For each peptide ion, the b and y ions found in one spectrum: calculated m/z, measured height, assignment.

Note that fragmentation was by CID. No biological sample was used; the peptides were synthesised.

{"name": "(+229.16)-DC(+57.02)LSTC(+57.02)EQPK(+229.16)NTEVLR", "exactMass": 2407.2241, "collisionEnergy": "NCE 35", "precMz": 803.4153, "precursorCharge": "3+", "mz_array": [345.197, 366.206, 387.271, 505.228, 516.314, 544.835, 593.361, 617.362, 618.312, 657.391, 705.344, 721.912, 731.405, 806.392, 839.421, 852.451, 896.442, 946.966, 952.509, 966.422, 1011.487, 1032.524, 1061.021, 1088.662, 1095.465, 1117.563, 1185.715, 1223.523, 1313.774], "intensity_array": [228, 29, 228, 228, 57, 57, 428, 171, 285, 628, 257, 171, 371, 57, 200, 143, 314, 86, 114, 143, 799, 799, 542, 57, 485, 999, 257, 257, 29], "annotation": ["b1", "y6²⁺", "y3", "b2", "y4", "y7²⁺", "y8²⁺", "y5", "b3", "y9²⁺", "b4", "y10²⁺", "y6", "b5", "b10²⁺", "y12²⁺", "b11²⁺", "b12²⁺", "y14²⁺", "b6", "b13²⁺", "y15²⁺", "b14²⁺", "y7", "b7", "b15²⁺", "y8", "b8", "y9"]}

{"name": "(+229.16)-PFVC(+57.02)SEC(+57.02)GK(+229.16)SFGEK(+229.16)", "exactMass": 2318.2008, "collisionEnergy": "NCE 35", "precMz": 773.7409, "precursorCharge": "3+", "mz_array": [327.223, 376.276, 474.291, 505.318, 562.340, 573.360, 577.353, 605.863, 685.879, 709.408, 733.390, 750.400, 762.391, 793.916, 796.440, 805.907, 820.422, 873.931, 879.441, 907.952, 923.466, 949.465, 972.473, 997.000, 1109.496, 1153.698, 1166.517, 1370.750, 1586.825], "intensity_array": [29, 735, 500, 88, 588, 529, 206, 323, 999, 470, 617, 470, 411, 235, 735, 264, 118, 823, 353, 235, 676, 323, 735, 558, 59, 59, 59, 88, 29], "annotation": ["b1", "y1", "b2", "y2", "y3", "b3", "y6²⁺", "y7²⁺", "y8²⁺", "y4", "b4", "y9²⁺", "b9²⁺", "y10²⁺", "y5", "b10²⁺", "b5", "y11²⁺", "b11²⁺", "b12²⁺", "y12²⁺", "b6", "b13²⁺", "y13²⁺", "b7", "y6", "b8", "y8", "y10"]}

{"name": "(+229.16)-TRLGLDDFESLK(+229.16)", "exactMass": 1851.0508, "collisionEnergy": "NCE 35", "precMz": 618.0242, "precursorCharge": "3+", "mz_array": [376.276, 385.758, 443.271, 489.360, 500.785, 574.319, 576.392, 598.324, 600.403, 638.840, 682.356, 683.377, 705.434, 738.898, 852.503, 885.536, 967.530, 1000.562], "intensity_array": [120, 10, 400, 80, 999, 80, 220, 10, 30, 200, 70, 10, 70, 40, 330, 20, 160, 20], "annotation": ["y1", "b5²⁺", "b6²⁺", "y2", "b7²⁺", "b8²⁺", "y3", "y8²⁺", "b3", "b9²⁺", "b10²⁺", "y10²⁺", "y4", "b11²⁺", "y5", "b6", "y6", "b7"]}

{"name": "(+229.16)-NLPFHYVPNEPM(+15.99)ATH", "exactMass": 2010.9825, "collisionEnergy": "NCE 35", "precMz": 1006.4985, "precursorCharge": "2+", "mz_array": [328.162, 344.213, 457.297, 554.350, 572.250, 656.293, 701.418, 729.827, 815.335, 834.896, 838.477, 842.921, 878.440, 912.388, 928.964, 1100.609, 1174.520, 1311.579, 1440.747, 1537.800, 1555.700, 1668.784, 1755.873, 1856.920], "intensity_array": [10, 70, 160, 30, 170, 30, 90, 20, 20, 20, 300, 40, 140, 649, 260, 999, 60, 80, 310, 10, 70, 20, 10, 10], "annotation": ["y3", "b1", "b2", "b3", "y5", "y11²⁺", "b4", "y12²⁺", "y7", "y14²⁺", "b5", "b12²⁺", "b13²⁺", "y8", "b14²⁺", "b7", "y10", "y11", "b10", "b11", "y13", "y14", "b13", "b14"]}

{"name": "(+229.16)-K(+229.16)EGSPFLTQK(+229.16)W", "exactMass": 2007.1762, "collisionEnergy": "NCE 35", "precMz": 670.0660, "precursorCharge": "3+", "mz_array": [294.218, 345.710, 358.739, 387.250, 396.234, 430.766, 479.292, 552.826, 562.355, 574.837, 587.428, 609.368, 618.353, 646.864, 659.892, 690.414, 716.471, 723.922, 773.492, 791.461, 860.524, 902.550, 904.545, 1051.614, 1104.645, 1148.667, 1217.729, 1292.720], "intensity_array": [44, 22, 266, 89, 44, 444, 44, 999, 466, 178, 266, 777, 67, 44, 355, 266, 67, 333, 67, 688, 244, 67, 289, 44, 89, 222, 44, 44], "annotation": ["b1²⁺", "y3²⁺", "b2²⁺", "b3²⁺", "y4²⁺", "b4²⁺", "b5²⁺", "b6²⁺", "y2", "y7²⁺", "b1", "b7²⁺", "y8²⁺", "y9²⁺", "b8²⁺", "y3", "b2", "b9²⁺", "b3", "y4", "b4", "b10²⁺", "y5", "y6", "b6", "y7", "b7", "y9"]}

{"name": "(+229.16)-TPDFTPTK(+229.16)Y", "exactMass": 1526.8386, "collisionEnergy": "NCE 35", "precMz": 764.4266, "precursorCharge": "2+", "mz_array": [331.218, 539.339, 543.298, 599.321, 640.387, 673.890, 690.366, 737.440, 791.414, 838.487, 985.556, 989.514, 1100.583, 1197.635], "intensity_array": [480, 90, 999, 70, 30, 619, 130, 629, 200, 160, 899, 30, 30, 919], "annotation": ["b1", "y2", "b3", "y8²⁺", "y3", "b8²⁺", "b4", "y4", "b5", "y5", "y6", "b7", "y7", "y8"]}

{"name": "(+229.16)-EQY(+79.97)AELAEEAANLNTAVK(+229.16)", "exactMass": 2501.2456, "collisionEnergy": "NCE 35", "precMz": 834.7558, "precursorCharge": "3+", "mz_array": [359.213, 376.276, 475.344, 487.271, 494.803, 530.322, 546.381, 565.840, 630.361, 647.429, 694.883, 730.301, 761.472, 786.943, 801.338, 851.465, 874.556, 930.381, 988.599, 1008.498, 1043.465, 1059.636, 1072.527, 1114.502, 1130.673, 1243.545, 1372.587, 1443.624, 1514.661, 1628.704, 1741.788], "intensity_array": [76, 999, 484, 61, 30, 15, 166, 15, 30, 166, 76, 76, 515, 182, 560, 15, 106, 121, 136, 30, 151, 76, 45, 136, 45, 76, 45, 30, 121, 15, 30], "annotation": ["b1", "y1", "y2", "b2", "y7²⁺", "y8²⁺", "y3", "y9²⁺", "y10²⁺", "y4", "y11²⁺", "b3", "y5", "y13²⁺", "b4", "y14²⁺", "y6", "b5", "y7", "y16²⁺", "b6", "y8", "y17²⁺", "b7", "y9", "b8", "b9", "b10", "b11", "b12", "b13"]}

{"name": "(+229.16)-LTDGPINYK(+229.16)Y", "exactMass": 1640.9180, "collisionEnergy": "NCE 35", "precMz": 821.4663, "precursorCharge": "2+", "mz_array": [343.254, 444.302, 539.339, 542.305, 559.329, 616.350, 702.402, 713.403, 730.929, 816.445, 826.487, 929.529, 940.530, 1026.582, 1083.604, 1103.593, 1198.631, 1299.678], "intensity_array": [70, 60, 80, 10, 999, 60, 70, 10, 320, 20, 20, 20, 50, 70, 959, 30, 60, 110], "annotation": ["b1", "b2", "y2", "y7²⁺", "b3", "b4", "y3", "b5", "b9²⁺", "y4", "b6", "y5", "b7", "y6", "y7", "b8", "y8", "y9"]}

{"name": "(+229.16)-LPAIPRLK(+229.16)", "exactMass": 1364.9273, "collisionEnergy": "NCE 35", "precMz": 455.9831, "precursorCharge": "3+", "mz_array": [188.642, 343.254, 371.760, 376.276, 428.303, 439.295, 440.307, 489.360, 495.837, 511.344, 512.347, 624.428, 742.514, 1023.688], "intensity_array": [20, 410, 110, 150, 60, 200, 80, 260, 30, 380, 999, 290, 20, 10], "annotation": ["y1²⁺", "b1", "y4²⁺", "y1", "y5²⁺", "b6²⁺", "b2", "y2", "b7²⁺", "b3", "y7²⁺", "b4", "y4", "y7"]}

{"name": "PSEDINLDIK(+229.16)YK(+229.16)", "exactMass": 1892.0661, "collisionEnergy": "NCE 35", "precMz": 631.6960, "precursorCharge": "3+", "mz_array": [185.092, 314.135, 376.276, 429.162, 448.802, 505.344, 539.339, 542.246, 562.858, 619.400, 656.289, 676.421, 677.874, 732.963, 759.406, 769.373, 790.477, 854.998, 884.400, 898.514, 997.484], "intensity_array": [11, 56, 146, 180, 337, 618, 236, 123, 427, 292, 45, 999, 225, 471, 56, 67, 337, 651, 101, 471, 11], "annotation": ["b2", "b3", "y1", "b4", "y3²⁺", "y4²⁺", "y2", "b5", "y5²⁺", "y6²⁺", "b6", "y7²⁺", "b10²⁺", "y8²⁺", "b11²⁺", "b7", "y9²⁺", "y10²⁺", "b8", "y11²⁺", "b9"]}

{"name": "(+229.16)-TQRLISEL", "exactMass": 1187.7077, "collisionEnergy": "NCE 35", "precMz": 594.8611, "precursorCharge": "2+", "mz_array": [331.218, 348.177, 364.734, 421.276, 459.276, 464.793, 529.314, 574.345, 615.378, 730.446, 841.546, 858.504, 928.578], "intensity_array": [54, 27, 81, 162, 54, 189, 999, 27, 27, 27, 81, 54, 27], "annotation": ["b1", "y3", "b4²⁺", "b5²⁺", "b2", "b6²⁺", "b7²⁺", "y5", "b3", "y6", "b5", "y7", "b6"]}

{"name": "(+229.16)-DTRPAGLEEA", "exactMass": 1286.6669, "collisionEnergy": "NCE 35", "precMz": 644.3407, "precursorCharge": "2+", "mz_array": [345.197, 385.722, 414.232, 446.245, 470.774, 518.246, 535.296, 599.817, 602.346, 686.336, 770.436, 827.457, 842.437, 940.541, 943.484, 1069.584], "intensity_array": [759, 20, 80, 30, 150, 10, 440, 400, 130, 160, 10, 30, 40, 30, 999, 50], "annotation": ["b1", "b5²⁺", "b6²⁺", "b2", "b7²⁺", "y5", "b8²⁺", "b9²⁺", "b3", "y7", "b5", "b6", "y8", "b7", "y9", "b8"]}

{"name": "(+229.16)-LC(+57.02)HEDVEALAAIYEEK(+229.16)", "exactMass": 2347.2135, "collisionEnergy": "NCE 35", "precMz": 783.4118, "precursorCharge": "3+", "mz_array": [343.254, 376.276, 505.318, 556.766, 592.284, 634.361, 648.826, 684.345, 719.864, 797.424, 857.937, 910.508, 922.458, 923.475, 981.545, 983.482, 986.980, 1003.491, 1052.583], "intensity_array": [10, 80, 130, 20, 140, 190, 180, 470, 999, 300, 160, 100, 250, 110, 60, 10, 260, 140, 20], "annotation": ["b1", "y1", "y2", "b7²⁺", "b8²⁺", "y3", "b9²⁺", "b10²⁺", "b11²⁺", "y4", "b13²⁺", "y5", "b14²⁺", "y14²⁺", "y6", "b6", "b15²⁺", "y15²⁺", "y7"]}